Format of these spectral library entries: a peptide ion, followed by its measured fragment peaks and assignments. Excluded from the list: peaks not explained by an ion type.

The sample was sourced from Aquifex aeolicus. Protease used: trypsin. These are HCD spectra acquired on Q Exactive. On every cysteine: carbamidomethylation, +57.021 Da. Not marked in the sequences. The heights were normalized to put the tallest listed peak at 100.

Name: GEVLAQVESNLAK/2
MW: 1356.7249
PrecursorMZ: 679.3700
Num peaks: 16
159.077 14 a2
187.071 73 b2
201.124 27 y2-NH3
218.150 19 y2
258.145 18 a3
286.139 100 b3
357.177 14 internal-QVE
399.223 12 b4
532.308 18 y5
661.352 41 y6
670.371 11 prec-H2O++
760.421 44 y7
871.450 25 y8-NH3
888.480 59 y8
959.514 93 y9
1072.603 32 y10
Certainty: 0.99

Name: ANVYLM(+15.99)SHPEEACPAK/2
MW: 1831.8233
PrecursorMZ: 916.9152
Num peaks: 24
169.060 12 b2-NH3
186.087 82 b2
257.161 14 a3
285.155 60 b3
297.191 10 y3-H2O
315.202 68 y3
448.221 19 b4
475.233 16 y4
546.276 9 y5
561.306 19 b5
587.210 11 internal-PEEAC
742.845 16 y13-CH4SO++
774.840 16 y13++
824.370 11 y14++
901.408 100 y8
904.429 11 a8
907.924 11 prec-H2O++
914.419 11 b8-H2O
932.429 13 b8
1038.463 26 y9
1125.501 26 y10
1208.538 14 y11-CH4SO
1272.529 20 y11
1518.629 14 b13
Certainty: 0.99

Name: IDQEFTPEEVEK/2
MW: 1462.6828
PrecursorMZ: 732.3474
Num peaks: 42
201.124 10 a2
216.098 2 internal-DQ-CO
221.127 3 internal-FT-CO
227.103 4 internal-PE
229.118 18 b2
230.114 4 internal-QE-CO
240.098 4 internal-QE-H2O
244.092 19 internal-DQ
249.123 4 internal-FT
258.108 15 internal-QE
258.143 7 y2-H2O
276.154 8 y2
329.183 2 a3
339.166 2 b3-H2O
355.125 2 internal-DQE-H2O
356.146 8 internal-PEE
357.177 16 b3
365.684 5 y6++
373.134 16 internal-DQE
375.223 9 y3
405.176 3 internal-QEF
455.212 9 internal-PEEV
457.190 4 internal-TPEE
468.207 2 b4-H2O
504.267 11 y4
520.205 4 internal-DQEF
584.256 8 internal-PEEVE
609.286 22 y10-H2O++
618.289 2 y10++
712.347 5 y6-H2O
730.361 100 y6
813.399 3 y7-H2O
814.379 3 y7-NH3
831.409 52 y7
960.468 6 y8-H2O
978.476 60 y8
1089.511 8 y9-H2O
1107.520 30 y9
1217.570 3 y10-H2O
1218.555 9 y10-NH3
1235.581 7 y10
1350.603 12 y11
Certainty: 0.99

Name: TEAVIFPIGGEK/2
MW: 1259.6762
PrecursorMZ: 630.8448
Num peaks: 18
203.102 56 a2
228.134 44 internal-IGG
231.097 94 b2
284.126 6 b3-H2O
284.196 11 internal-AVI
300.153 5 internal-EAV
302.135 100 b3
373.209 17 a4
390.200 17 y4
401.204 25 b4
454.233 7 internal-PIGGE
582.324 6 y6-H2O
600.335 97 y6
729.387 5 y7-H2O
747.402 83 y7
860.486 83 y8
959.551 29 y9
1030.594 51 y10
Certainty: 0.99

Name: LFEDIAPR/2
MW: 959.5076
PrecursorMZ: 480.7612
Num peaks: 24
157.134 6 internal-IA-CO
158.092 3 y1-NH3
175.119 15 y1
185.128 2 internal-IA
201.123 6 internal-DI-CO
229.119 3 internal-DI
233.165 70 a2
245.076 3 internal-ED
249.123 8 internal-FE-CO
255.145 13 y2-NH3
261.159 20 b2
272.171 12 y2
277.117 7 internal-FE
326.182 3 y3-NH3
343.208 18 y3
358.162 2 internal-EDI
392.144 4 internal-FED
424.223 2 y7++
456.293 44 y4
505.232 3 b4
571.319 41 y5
682.352 8 y6-H2O
700.362 100 y6
847.430 35 y7
Certainty: 0.99

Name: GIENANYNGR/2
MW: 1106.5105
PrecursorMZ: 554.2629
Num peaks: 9
171.113 53 b2
175.119 28 y1
346.182 33 y3
509.247 58 y4
623.290 83 y5
694.332 45 y6
808.368 100 y7
920.383 38 y8-NH3
937.415 92 y8
Certainty: 0.99